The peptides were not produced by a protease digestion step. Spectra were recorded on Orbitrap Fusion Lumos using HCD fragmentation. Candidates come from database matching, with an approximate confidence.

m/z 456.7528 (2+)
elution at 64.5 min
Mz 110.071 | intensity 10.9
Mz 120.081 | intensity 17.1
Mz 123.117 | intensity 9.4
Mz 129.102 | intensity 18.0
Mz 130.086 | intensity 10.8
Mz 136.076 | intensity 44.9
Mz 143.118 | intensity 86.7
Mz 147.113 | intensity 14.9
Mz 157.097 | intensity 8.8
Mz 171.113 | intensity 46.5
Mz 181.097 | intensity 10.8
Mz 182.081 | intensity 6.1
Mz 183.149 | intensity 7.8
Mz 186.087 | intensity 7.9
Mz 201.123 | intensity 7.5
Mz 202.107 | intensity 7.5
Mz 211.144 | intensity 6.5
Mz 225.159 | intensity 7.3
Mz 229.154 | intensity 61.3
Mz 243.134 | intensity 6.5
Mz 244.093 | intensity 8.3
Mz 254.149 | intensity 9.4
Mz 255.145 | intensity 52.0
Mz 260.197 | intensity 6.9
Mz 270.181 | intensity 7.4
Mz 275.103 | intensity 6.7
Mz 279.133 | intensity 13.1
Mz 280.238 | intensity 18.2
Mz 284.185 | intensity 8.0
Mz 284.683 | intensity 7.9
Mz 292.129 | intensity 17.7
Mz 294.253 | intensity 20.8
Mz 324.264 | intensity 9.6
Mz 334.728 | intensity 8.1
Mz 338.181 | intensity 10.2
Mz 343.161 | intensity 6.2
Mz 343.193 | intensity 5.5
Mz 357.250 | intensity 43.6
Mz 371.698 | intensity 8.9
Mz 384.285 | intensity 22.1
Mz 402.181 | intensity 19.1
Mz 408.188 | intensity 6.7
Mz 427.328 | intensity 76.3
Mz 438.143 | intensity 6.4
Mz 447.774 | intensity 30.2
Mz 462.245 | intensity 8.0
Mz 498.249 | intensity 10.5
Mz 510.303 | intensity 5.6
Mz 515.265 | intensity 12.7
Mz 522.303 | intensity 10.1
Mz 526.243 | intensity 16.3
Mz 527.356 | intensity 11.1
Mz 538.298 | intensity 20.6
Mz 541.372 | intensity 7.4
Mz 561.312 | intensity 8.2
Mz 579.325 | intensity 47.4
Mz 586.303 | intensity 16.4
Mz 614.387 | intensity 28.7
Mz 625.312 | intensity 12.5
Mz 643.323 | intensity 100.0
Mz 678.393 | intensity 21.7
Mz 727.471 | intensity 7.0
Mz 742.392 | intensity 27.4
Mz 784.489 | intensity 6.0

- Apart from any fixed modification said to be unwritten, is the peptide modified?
  Modified: yes (oxidation on M7).

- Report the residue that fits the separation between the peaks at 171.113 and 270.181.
  Here the gap is 99.068, a match for valine (V) with its residue mass of 99.068.

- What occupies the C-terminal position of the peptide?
  Valine, i.e. V.

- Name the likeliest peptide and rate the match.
  GLVGALM[Oxidation]HV (secure)

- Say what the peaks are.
  643.32 = y6, 143.12 = a2, 255.15 = y2, 579.33 = y6-CH4SO, 171.11 = b2, 742.39 = y7, 678.39 = y7-CH4SO, 402.18 = y3, 586.30 = y5, 515.27 = y4, 110.07 = immonium H, 338.18 = y3-CH4SO, 522.30 = y5-CH4SO, 371.70 = y7^2+, 270.18 = b3

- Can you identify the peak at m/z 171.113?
  m/z 171.113, ion b2, the first 2 residues (GL), charge 1+.

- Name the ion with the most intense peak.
  m/z 643.323 is labelled y6, which refers to the last 6 residues (GALMHV), charge 1+.

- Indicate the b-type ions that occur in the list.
  b2 and b3.